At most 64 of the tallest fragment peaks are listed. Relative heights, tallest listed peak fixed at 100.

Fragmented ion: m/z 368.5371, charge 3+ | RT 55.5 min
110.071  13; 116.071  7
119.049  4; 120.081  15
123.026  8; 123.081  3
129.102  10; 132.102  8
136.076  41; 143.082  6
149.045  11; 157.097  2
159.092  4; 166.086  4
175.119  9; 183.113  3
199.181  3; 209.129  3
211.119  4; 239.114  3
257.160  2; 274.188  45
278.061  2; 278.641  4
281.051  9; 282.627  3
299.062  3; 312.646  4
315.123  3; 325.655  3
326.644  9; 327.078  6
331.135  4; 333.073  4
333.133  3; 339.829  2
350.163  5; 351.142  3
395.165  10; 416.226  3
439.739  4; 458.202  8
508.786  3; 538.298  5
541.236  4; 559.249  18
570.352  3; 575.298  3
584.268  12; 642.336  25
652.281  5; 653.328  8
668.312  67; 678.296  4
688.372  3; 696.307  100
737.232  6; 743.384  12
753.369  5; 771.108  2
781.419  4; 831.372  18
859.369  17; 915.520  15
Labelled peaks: 175.119 is y(1) +R; 274.188 is y(2) +V; 575.298 is y(4) +WD; 688.372 is y(5) +I; 915.520 is y(7) +AR; 508.786 is y(8)^2 +T; 416.226 is b(4); 257.160 is y(2)-NH3; 159.092 is imm. W
Leading candidate: STARIWDVR 90%
Modified residues: none; Molecular formula: C48H78N16O14; Monoisotopic mass: 1102.5883 Da; Error: +1.0 ppm; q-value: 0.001; Source protein: Pleiotropic regulator 1 (PLRG1, O43660); Species: Homo sapiens; Measured neutral mass: 1102.589 Da

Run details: The sample comes from Homo sapiens. Sample details: material: primary tumor tissue (colon); clinical group: colorectal adenocarcinoma; extract: HLA class I peptides (W6/32 immunoprecipitation). Protease: none. Instrument used: Orbitrap Ascend.